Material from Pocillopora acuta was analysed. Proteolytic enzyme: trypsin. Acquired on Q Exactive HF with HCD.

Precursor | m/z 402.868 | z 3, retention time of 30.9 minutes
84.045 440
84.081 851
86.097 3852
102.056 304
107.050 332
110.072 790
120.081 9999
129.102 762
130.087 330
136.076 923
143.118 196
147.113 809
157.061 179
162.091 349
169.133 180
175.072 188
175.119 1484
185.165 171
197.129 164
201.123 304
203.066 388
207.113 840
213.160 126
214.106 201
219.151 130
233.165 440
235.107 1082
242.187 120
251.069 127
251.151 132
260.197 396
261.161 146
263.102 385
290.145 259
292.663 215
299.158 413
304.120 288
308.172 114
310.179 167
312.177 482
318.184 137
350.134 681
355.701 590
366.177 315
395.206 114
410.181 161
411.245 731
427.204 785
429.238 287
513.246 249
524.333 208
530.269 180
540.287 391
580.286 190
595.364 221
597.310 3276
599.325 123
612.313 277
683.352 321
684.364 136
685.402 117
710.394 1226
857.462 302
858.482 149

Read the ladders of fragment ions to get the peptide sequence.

A neutral mass of 1205.582 Da follows from the precursor at m/z 402.868 with charge 3+.

Beginning at water plus a proton (19.018), read the y ions from the C-terminus:
y1 175.119: +156.101 = R
y2 290.145: +115.026 = D
y3 427.204: +137.059 = H
y4 540.287: +113.083 = L/I
y5 597.310: +57.023 = G
y6 710.394: +113.084 = L/I
y7 857.462: +147.068 = F
Subtracting the last y ion from MH+: 349.13 = a gap that fits W + Y (order open)

b series, read from the N-terminus, beginning at a proton (1.007):
b2 235.107: +234.100 = a gap that fits A + Y, or F + S, or H + P (order open)
b3 350.134: +115.027 = D

Combined: [234.100]DFLGLHDR. These steps give only the mass of each gap. Mass does not tell L from I, so L stands for either.

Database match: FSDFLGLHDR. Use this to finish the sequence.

234.100 = FS (calculated 234.100)
Calculated mass 1205.583 Da; observed 1205.582 Da.

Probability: 99%
Ions assigned: immonium F at 120.081, immonium L/I at 86.097, y5 at 597.310, y1 at 175.119, y6 at 710.394, b2 at 235.107, a2 at 207.113, immonium H at 110.072, y3 at 427.204, b3 at 350.134, y6++ at 355.701, internal FL-CO at 233.165, y5++ at 299.158, y4 at 540.287, internal SD at 203.066, internal DF at 263.102, internal LHD at 366.177, y7 at 857.462, y7++ at 429.238, y2 at 290.145, y3++ at 214.106, y5-NH3 at 580.286, internal SD-CO at 175.072, y9++ at 530.269, y3-NH3 at 410.181, internal FL at 261.161, internal FLG at 318.184, internal LH at 251.151, internal GLH at 308.172